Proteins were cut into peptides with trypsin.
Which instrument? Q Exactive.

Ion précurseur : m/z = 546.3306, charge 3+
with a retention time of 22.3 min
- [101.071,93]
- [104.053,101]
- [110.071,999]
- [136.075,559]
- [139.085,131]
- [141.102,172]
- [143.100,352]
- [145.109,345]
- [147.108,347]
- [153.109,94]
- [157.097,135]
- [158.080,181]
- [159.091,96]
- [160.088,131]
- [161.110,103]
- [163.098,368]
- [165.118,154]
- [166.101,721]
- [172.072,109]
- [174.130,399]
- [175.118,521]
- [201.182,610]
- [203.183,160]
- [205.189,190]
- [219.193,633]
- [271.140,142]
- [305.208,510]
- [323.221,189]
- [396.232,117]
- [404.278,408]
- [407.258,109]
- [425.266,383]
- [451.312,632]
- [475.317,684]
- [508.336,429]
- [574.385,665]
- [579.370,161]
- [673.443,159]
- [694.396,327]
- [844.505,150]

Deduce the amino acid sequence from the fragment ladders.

In neutral form, the 3+ precursor at m/z 546.3306 has a mass of 1635.970 Da.

y series, read from the C-terminus, starting from water plus a proton (19.018):
y1 451.312: +432.294 = K(+304.21)
y2 508.336: +57.024 = G
y3 579.370: +71.034 = A
y4 694.396: +115.026 = D
What is left from the last y ion to MH+: 942.58 = a gap of unknown composition

Starting from a proton (1.007), the b series reads from the N-terminus:
b1 404.278: +403.271 = V with the terminal +304.21
b2 475.317: +71.039 = A
b3 574.385: +99.068 = V
b4 673.443: +99.058 = V
b6 844.505: +171.062 = perhaps G + N (order unknown)

From b 844.505, y 694.396 and the neutral mass: 99.08 = V

That gives [+304.2054]-VAVV(171.062 Da)VDAGK[+304.2054]; these steps do not settle the rest.

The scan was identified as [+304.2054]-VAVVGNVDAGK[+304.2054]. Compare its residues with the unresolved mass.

- GN: calculated 171.064, observed 171.062
Total: 1635.977 Da calculated, 1635.970 Da from the precursor.

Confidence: confident, 99%
Ion assignments: 305.208 = intact tag, 404.278 = b1, 451.312 = y1, 475.317 = b2, 508.336 = y2, 574.385 = b3, 579.370 = y3, 673.443 = b4, 694.396 = y4, 844.505 = b6